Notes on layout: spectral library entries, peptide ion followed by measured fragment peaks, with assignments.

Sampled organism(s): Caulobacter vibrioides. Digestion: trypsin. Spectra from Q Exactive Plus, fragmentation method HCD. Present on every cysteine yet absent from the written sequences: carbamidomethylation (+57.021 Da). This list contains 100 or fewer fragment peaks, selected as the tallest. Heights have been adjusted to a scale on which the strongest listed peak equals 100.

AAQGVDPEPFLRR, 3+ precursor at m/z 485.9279
101.071 17 imm(Q)
104.053 1
112.087 2 imm(R-NH3)
115.087 16 a2+
120.081 2 imm(F)
129.102 4 int GV-CO
133.085 1
136.075 3
143.081 14 b2+
157.096 2 int GV
160.108 2
168.076 1
175.119 11 y1+
183.076 2
186.087 2 int QG
187.144 9
199.108 5 int PE-CO
200.102 3 int AQ
215.139 3
227.102 6 int PE
231.086 1
240.133 3
251.122 2
267.145 1
268.128 2
271.140 2 b3+
305.511 1
328.161 1 b4+
336.203 3 y5-NH3++
337.150 1
344.716 31 y5++
382.172 6
383.160 2
400.182 1 int QGVD
400.232 2 y6-H2O++
409.237 2 y6++
432.565 7
439.752 1
448.250 2
449.249 3 y7-NH3++
457.763 100 y7++
514.312 1 int PFLR
515.275 3 y8++
532.324 1
564.808 2 y9++
593.322 14 y10++
595.319 4
648.347 1 y11-H2O++
648.839 4 y11-NH3++
657.349 3 y11++
671.399 6 y5-NH3+
675.351 1
688.421 6 y5+
740.406 2 int PEPFLR
758.385 8
897.492 3 y7-NH3+
914.515 2 y7+
ID confidence: very high, 99%